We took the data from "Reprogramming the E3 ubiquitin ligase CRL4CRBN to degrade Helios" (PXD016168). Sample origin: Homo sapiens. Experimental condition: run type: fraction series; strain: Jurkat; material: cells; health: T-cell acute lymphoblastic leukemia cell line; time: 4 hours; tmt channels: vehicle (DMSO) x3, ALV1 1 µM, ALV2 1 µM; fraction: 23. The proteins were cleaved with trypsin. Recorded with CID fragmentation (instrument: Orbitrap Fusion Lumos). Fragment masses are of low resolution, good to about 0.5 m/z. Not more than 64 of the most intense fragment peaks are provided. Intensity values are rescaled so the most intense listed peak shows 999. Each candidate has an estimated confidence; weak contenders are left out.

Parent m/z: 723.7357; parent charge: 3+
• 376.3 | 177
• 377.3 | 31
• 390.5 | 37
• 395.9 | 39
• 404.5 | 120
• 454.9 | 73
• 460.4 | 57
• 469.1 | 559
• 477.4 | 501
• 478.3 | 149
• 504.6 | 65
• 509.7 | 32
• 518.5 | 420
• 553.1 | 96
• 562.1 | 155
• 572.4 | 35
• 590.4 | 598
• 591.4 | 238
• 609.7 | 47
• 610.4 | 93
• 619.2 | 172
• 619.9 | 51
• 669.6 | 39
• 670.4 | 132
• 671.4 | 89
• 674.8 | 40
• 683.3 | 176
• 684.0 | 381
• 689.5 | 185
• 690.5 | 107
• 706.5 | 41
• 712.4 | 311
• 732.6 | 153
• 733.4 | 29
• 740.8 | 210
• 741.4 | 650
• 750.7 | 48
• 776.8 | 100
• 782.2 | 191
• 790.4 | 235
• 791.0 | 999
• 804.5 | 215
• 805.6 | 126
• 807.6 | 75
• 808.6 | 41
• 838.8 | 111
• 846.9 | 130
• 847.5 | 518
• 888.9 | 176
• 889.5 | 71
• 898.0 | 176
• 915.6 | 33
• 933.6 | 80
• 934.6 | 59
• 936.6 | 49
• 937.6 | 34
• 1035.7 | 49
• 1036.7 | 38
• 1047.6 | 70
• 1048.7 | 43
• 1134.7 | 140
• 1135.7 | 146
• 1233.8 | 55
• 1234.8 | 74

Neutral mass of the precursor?
M = (m/z − 1.00728) × 3 = 2168.185 Da.

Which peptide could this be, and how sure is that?
[TMT6plex]-VNLNHEVSNEDVLTK[TMT6plex] [99%]

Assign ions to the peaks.
376.3	y1
377.3	y1+i
404.5	b5^2
469.1	b6^2
477.4	y2
478.3	y2+i
518.5	b7^2
562.1	b8^2
572.4	y3-18
590.4	y3
591.4	y3+i
619.2	b9^2
670.4	b4
683.3	b10^2
689.5	y4
690.5	y4+i
740.8	b11^2
750.7	y11^2
790.4	b12^2
804.5	y5
805.6	y5+i
846.9	b13^2
915.6	y6-18
933.6	y6
934.6	y6+i
936.6	b6
937.6	b6+i
1035.7	b7
1036.7	b7+i
1047.6	y7
1048.7	y7+i
1134.7	y8
1233.8	y9

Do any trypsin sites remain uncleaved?
None.

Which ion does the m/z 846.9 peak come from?
m/z: 846.9 | Ion: b13^2 | Description: the first 13 residues (VNLNHEVSNEDVL), charge 2+

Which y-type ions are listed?
y1, y2, y3, y4, y5, y6, y7, y8, y9 and y11.

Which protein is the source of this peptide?
FAST kinase domain-containing protein 2, mitochondrial (FASTKD2, Q9NYY8), residues 133 to 147.